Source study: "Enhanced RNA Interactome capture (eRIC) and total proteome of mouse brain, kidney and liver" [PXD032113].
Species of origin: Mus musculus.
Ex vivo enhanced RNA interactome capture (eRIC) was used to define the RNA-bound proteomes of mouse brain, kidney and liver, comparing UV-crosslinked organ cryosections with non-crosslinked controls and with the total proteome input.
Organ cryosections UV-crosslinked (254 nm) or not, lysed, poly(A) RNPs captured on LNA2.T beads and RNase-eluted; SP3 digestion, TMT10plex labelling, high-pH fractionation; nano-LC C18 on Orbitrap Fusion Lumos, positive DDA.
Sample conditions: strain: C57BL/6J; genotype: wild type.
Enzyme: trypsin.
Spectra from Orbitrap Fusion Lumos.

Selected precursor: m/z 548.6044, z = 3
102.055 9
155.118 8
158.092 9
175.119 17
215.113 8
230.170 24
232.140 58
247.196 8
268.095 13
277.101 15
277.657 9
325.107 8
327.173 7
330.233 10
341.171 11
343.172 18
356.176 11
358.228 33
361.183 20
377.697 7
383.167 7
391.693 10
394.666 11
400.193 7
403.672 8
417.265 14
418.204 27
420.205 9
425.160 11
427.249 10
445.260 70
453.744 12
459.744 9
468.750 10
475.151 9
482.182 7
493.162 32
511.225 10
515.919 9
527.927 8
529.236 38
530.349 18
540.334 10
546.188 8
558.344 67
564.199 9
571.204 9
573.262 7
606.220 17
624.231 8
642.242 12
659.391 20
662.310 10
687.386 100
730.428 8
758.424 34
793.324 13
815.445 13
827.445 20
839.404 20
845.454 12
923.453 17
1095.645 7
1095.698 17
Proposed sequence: none found
Neutral mass: 1642.791 Da